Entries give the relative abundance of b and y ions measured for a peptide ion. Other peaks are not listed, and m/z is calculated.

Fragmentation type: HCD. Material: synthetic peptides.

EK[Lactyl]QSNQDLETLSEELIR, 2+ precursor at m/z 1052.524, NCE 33
{175.119, 71} = y1
{288.203, 20} = y2
{330.166, 52} = b2
{746.404, 67} = y6
{859.488, 31} = y7
{960.536, 100} = y8
{1089.579, 61} = y9
{1202.663, 34} = y10
{1317.690, 82} = y11
{1646.823, 38} = y14

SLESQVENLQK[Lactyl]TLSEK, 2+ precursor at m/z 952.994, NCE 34
{147.113, 31} = y1
{201.123, 83} = b2
{276.155, 14} = y2
{330.166, 44} = b3
{363.187, 60} = y3
{417.198, 10} = b4
{476.271, 37} = y4
{545.257, 13} = b5
{577.319, 67} = y5
{644.325, 10} = b6
{773.368, 5} = b7
{777.435, 55} = y6
{905.494, 38} = y7
{1000.495, 6} = b9
{1018.578, 25} = y8
{1132.621, 55} = y9
{1261.663, 100} = y10
{1360.732, 50} = y11
{1488.790, 9} = y12
{1575.822, 18} = y13
{1704.865, 5} = y14

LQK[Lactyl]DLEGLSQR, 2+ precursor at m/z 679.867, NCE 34
{175.119, 13} = y1
{242.150, 23} = b2
{303.178, 4} = y2
{390.210, 18} = y3
{442.266, 13} = b3
{503.294, 6} = y4
{557.293, 5} = b4
{559.296, 2} = y9++
{560.315, 45} = y5
{623.325, 1} = y10++
{670.377, 1} = b5
{689.358, 32} = y6
{802.442, 41} = y7
{856.441, 1} = b7
{917.469, 67} = y8
{1117.585, 100} = y9
{1245.643, 6} = y10

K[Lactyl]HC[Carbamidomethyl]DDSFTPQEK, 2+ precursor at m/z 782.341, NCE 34
{147.113, 30} = y1
{276.155, 19} = y2
{338.182, 99} = b2
{501.267, 100} = y4
{602.314, 13} = y5
{836.415, 25} = y7
{951.442, 43} = y8
{1066.469, 9} = y9